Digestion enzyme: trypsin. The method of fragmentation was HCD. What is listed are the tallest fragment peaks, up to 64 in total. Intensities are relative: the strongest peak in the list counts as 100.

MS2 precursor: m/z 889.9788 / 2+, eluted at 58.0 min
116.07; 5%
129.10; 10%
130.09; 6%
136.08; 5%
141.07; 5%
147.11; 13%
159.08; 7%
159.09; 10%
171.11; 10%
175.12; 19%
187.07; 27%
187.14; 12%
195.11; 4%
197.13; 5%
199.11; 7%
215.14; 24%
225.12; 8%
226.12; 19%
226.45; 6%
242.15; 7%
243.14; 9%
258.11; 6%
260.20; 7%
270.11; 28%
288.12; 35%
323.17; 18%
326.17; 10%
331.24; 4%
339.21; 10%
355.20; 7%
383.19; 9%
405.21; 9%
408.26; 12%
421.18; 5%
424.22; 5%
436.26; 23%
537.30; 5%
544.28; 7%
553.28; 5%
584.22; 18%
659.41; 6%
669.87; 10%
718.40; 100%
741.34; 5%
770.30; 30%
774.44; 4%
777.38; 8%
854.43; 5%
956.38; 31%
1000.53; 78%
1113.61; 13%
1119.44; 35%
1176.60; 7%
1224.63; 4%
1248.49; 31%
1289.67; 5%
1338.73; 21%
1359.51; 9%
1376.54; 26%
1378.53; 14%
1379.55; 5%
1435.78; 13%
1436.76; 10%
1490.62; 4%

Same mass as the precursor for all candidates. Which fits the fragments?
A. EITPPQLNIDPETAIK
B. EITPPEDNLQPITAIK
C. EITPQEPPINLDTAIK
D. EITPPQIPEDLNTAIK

Best fit: D

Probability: 99%
Fragment matches:
* 147.11 = y1
* 260.20 = y2
* 331.24 = y3
* 659.41 = y6
* 774.44 = y7
* 1000.53 = y9
* 1113.61 = y10
* 1338.73 = y12
* 669.87 = y12^2
* 1435.78 = y13
* 718.40 = y13^2
* 243.14 = b2
* 129.10 = y1-H2O
* 130.09 = y1-NH3
* 225.12 = b2-H2O
* 326.17 = b3-H2O
* 215.14 = a2
* 323.17 = internal PPQ
* 339.21 = internal PQI
* 424.22 = internal TPPQ
* 436.26 = internal PPQI